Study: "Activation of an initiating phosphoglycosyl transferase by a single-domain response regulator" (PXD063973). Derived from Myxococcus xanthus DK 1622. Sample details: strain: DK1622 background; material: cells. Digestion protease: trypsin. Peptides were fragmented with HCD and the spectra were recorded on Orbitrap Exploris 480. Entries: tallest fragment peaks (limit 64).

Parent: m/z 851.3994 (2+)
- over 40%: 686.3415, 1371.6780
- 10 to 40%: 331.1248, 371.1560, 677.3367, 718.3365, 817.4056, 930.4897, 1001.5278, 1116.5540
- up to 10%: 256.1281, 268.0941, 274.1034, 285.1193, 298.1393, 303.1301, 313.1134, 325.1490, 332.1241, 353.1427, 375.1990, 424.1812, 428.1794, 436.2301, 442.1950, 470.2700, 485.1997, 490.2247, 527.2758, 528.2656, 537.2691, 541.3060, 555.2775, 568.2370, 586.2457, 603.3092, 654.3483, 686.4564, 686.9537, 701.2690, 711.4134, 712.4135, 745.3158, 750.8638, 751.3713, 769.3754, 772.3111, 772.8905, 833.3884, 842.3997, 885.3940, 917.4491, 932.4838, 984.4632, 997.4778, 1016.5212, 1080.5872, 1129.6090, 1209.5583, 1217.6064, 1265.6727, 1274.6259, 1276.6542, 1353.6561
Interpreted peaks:
PGT internal	256.1281
SGE internal	274.1034
a(4)	303.1301
b(4)-18	313.1134
b(4)	331.1248
SGEP internal	371.1560
y(3)	375.1990
b(5)	428.1794
PGTDA internal	442.1950
b(6)	485.1997
y(4)	490.2247
PGTDAL internal	555.2775
b(7)-18	568.2370
b(7)	586.2457
y(5)	603.3092
y(13)-18^2	677.3367
y(13)^2	686.3415
b(8)	701.2690
y(6)	718.3365
y(14)^2	750.8638
y(14)^2 iso1	751.3713
b(9)	772.3111
y(7)	817.4056
prec-18^2	842.3997
b(10)	885.3940
y(8)	930.4897
b(11)	984.4632
y(9)	1001.5278
y(10)	1116.5540
y(11)	1217.6064
y(12)	1274.6259
y(13)-18	1353.6561
y(13)	1371.6780
Possible identities:
1. GSGEPGTDALVDLDAER | 99%
Mods: none
Calculated mass: 1700.7853 Da
Precursor mass error: -0.6 ppm
Bonds covered: 12 of 16
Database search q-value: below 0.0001
Protein match: Uncharacterized protein (MXAN_0377, Q1DFC2)
Location: 165-181
Taxon: Myxococcus xanthus
Neutral mass: 1700.784 Da
Order not fixed by the main ion series: G1-G3, A15-R17